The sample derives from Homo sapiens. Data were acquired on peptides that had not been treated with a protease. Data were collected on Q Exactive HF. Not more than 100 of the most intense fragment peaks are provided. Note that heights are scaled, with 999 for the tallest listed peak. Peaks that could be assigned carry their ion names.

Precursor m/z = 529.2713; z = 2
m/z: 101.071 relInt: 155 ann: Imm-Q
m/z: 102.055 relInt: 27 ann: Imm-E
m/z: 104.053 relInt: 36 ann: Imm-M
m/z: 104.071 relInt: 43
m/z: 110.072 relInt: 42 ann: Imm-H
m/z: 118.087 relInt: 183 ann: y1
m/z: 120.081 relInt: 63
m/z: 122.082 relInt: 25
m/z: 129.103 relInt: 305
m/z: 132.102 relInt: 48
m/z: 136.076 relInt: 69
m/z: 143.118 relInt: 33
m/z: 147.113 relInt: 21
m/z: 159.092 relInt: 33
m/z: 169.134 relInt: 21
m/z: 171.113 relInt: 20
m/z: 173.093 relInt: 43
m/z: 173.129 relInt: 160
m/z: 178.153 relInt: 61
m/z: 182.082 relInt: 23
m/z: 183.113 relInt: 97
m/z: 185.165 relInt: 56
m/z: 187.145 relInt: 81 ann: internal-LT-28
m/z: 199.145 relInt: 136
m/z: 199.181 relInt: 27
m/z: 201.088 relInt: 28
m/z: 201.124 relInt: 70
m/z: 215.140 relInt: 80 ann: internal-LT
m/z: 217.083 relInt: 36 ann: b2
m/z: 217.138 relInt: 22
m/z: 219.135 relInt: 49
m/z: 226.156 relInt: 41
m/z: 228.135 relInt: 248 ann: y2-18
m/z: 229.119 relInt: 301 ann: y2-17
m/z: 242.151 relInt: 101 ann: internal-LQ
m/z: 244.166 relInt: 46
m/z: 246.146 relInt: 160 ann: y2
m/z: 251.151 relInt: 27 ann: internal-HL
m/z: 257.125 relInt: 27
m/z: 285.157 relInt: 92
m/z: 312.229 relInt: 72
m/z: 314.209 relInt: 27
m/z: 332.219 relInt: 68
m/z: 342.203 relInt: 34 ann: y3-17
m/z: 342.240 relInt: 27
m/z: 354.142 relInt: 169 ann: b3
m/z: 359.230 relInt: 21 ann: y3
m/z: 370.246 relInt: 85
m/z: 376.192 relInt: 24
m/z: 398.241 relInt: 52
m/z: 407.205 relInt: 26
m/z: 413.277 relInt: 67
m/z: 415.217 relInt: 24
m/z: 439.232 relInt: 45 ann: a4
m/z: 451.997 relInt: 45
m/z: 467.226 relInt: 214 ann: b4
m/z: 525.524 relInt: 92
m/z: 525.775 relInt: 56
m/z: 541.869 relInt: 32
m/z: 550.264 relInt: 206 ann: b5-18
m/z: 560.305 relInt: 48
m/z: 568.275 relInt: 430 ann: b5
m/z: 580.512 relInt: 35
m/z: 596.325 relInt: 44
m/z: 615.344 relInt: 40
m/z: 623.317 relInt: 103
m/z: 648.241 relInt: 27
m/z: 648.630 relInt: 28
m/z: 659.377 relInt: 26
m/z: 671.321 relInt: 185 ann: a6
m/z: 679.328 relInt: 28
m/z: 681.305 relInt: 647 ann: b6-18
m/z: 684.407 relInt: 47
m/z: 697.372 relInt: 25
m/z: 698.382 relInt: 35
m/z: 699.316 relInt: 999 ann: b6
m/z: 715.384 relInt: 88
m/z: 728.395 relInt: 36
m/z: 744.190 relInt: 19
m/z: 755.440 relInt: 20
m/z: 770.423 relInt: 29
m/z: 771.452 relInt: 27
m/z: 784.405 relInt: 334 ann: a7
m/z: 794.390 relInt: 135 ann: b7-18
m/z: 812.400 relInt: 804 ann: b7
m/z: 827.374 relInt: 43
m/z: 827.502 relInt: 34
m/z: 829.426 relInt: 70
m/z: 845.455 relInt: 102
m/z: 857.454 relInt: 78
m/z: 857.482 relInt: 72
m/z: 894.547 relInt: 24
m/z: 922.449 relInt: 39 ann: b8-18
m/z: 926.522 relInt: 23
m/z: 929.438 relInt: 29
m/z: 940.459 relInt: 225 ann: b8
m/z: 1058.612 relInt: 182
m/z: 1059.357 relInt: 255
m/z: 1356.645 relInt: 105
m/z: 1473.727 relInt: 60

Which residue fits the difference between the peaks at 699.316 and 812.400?
Observed 113.084, residue mass 113.084, matched to leucine or isoleucine (L/I).

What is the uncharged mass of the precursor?
Evaluating 2 × (m/z − 1.00728) gives 1056.528 Da.

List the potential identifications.
#1 SEHLTMLQV (99%)

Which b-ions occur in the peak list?
b2, b3, b4, b5, b6, b7 and b8.

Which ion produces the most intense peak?
It is b6 at m/z 699.316: the first 6 residues (SEHLTM), charge 1+.